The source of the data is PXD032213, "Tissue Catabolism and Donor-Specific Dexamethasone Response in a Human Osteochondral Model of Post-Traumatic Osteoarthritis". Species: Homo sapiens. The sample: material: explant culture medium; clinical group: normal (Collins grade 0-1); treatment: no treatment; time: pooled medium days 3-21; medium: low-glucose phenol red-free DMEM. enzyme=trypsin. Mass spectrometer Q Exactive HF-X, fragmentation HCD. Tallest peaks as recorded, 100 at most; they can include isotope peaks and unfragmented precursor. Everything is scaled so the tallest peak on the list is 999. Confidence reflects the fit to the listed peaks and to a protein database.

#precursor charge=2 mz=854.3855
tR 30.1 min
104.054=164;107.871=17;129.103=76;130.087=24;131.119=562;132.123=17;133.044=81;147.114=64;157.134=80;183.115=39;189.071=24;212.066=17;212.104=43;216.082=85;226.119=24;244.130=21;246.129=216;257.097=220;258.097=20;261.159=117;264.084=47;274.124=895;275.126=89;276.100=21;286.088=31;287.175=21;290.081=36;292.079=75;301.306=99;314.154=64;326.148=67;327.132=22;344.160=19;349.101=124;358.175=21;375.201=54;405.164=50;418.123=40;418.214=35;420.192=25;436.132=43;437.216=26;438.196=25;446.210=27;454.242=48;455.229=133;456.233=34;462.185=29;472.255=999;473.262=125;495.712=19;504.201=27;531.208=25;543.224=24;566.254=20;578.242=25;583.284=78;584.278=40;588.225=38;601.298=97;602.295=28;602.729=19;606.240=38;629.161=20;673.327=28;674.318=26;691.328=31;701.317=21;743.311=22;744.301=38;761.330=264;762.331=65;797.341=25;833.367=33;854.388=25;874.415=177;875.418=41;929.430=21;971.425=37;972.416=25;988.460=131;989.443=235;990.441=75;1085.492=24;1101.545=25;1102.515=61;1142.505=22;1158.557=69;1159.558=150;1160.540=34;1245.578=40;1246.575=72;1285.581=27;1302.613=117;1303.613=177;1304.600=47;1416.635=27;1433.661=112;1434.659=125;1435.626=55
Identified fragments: 147.114 [y1 +K], 261.159 [y2 +N], 375.201 [y3 +N], 472.255 [y4 +P], 601.298 [y5 +E], 761.330 [y6 +C[+57.0215]], 874.415 [y7 +L], 989.443 [y8 +N[+0.9840]], 1102.515 [y9 +L], 1159.558 [y10 +G], 1246.575 [y11 +S], 1303.613 [y12 +G], 1434.659 [y13 +M], 274.124 [b2 +LC[+57.0215]], 405.164 [b3 +M], 462.185 [b4 +G], 606.240 [b6 +SG], 129.103 [y1-H2O], 130.087 [y1-NH3], 244.130 [y2-NH3], 358.175 [y3-NH3], 454.242 [y4-H2O], 455.229 [y4-NH3], 583.284 [y5-H2O], 584.278 [y5-NH3], 743.311 [y6-H2O], 744.301 [y6-NH3], 971.425 [y8-H2O], 972.416 [y8-NH3], 1085.492 [y9-NH3], 1285.581 [y12-H2O], 1416.635 [y13-H2O], 531.208 [b5-H2O], 588.225 [b6-H2O], 701.317 [b7-H2O], 929.430 [b9-H2O], 246.129 [a2], 578.242 [a6], 854.388 [parent²⁺], 189.071 [int. MG], 212.104 [int. PN], 264.084 [int. C[+57.0215]M-CO], 290.081 [int. C[+57.0215]E], 292.079 [int. C[+57.0215]M], 326.148 [int. PNN], 349.101 [int. C[+57.0215]MG], 436.132 [int. C[+57.0215]MGS], 104.054 [immonium M], 133.044 [immonium C(cam)], 275.126 [b2 13C], 456.233 [y4-NH3 13C], 473.262 [y4 13C], 762.331 [y6 13C], 875.418 [y7 13C], 990.441 [y8 13C]
Hits:
  LC[+57.0215]MGSGLN[+0.9840]LC[+57.0215]EPNNK 0.98
Calculated monoisotopic mass: 1706.7426 Da
Matched intensity: 70%
Bonds covered: 13 of 14
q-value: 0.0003
Protein match: Serotransferrin (TF, P02787)
Protein positions: 516-530
Observed mass: 1706.756 Da
Residues whose order the peaks leave open: L1-C2